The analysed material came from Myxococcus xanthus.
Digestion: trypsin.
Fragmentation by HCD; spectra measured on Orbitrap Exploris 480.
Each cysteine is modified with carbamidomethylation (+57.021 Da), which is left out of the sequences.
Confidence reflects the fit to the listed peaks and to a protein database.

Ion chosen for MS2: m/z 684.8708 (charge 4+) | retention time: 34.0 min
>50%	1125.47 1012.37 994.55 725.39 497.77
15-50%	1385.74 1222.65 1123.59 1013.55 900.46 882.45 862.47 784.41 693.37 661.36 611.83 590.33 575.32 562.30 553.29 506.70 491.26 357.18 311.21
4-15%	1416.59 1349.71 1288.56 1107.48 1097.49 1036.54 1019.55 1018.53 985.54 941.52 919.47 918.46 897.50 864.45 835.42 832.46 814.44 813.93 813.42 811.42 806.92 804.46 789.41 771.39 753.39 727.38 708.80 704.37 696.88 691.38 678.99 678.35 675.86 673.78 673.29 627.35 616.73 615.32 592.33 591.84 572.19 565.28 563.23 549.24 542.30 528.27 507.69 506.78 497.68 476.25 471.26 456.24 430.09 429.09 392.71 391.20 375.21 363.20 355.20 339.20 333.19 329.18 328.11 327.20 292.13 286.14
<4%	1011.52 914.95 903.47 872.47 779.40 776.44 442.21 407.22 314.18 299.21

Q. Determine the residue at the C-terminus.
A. K, that is, lysine.

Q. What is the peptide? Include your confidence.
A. REIEVWSLPGAIPEKIEVDVTPMK
Confidence: high

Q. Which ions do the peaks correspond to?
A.
b5^2+: 314.18
y3: 375.21
b6^2+: 407.22
b7-17^2+: 442.21
y4: 476.25
b4: 528.27
y5: 575.32
b5: 627.35
y12^2+: 693.37
y7-18: 771.39
y7: 789.41
b6: 813.42
y15^2+: 813.93
y15^2+ isotope: 814.44
y16^2+: 862.47
b7-18: 882.45
b7: 900.46
y8: 918.46
a8: 985.54
b8: 1013.55
y12: 1385.74
Probably mixed in: MMGHDLPDDLYGAVVEPLGHVSAASR, 4+, precursor 685.08. Ions: y5 491.26, b5 572.19, y6 590.33, y7 727.38, y10 994.55, y11 1123.59, b10 1125.47, y12 1222.65, b13 1416.59